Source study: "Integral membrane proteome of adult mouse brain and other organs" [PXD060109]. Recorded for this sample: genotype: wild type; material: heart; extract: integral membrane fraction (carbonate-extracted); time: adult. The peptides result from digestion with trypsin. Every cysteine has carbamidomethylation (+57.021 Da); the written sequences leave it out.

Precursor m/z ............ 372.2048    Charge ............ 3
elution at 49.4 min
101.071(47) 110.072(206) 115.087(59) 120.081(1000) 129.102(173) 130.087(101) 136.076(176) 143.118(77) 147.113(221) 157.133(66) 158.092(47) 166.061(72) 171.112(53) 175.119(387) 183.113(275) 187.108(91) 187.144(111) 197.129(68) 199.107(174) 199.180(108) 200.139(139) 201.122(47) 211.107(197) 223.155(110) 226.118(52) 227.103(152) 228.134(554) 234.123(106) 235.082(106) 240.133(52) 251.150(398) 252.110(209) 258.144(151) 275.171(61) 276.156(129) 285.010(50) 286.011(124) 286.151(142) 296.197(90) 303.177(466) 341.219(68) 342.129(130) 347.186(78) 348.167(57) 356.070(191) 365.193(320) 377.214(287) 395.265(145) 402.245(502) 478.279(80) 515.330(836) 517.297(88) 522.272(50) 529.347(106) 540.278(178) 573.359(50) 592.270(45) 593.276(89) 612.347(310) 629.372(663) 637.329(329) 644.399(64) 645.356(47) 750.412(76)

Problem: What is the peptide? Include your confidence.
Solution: INHLPYTTR
Probability correct: 99%
Not ruled out: n/a

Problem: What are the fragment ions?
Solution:
175.119: y1
377.214: y3
540.278: y4
637.329: y5
750.412: y6
228.134: b2
365.193: b3
478.279: b4
158.092: y1-NH3
522.272: y4-H2O
211.107: b2-NH3
347.186: b3-H2O
348.167: b3-NH3
200.139: a2
110.072: immonium H
136.076: immonium Y

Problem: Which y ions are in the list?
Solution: y1, y3, y4, y5 and y6.

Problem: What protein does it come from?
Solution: Transmembrane protein 177 (Tmem177, Q8BPE4), residues 286 to 294.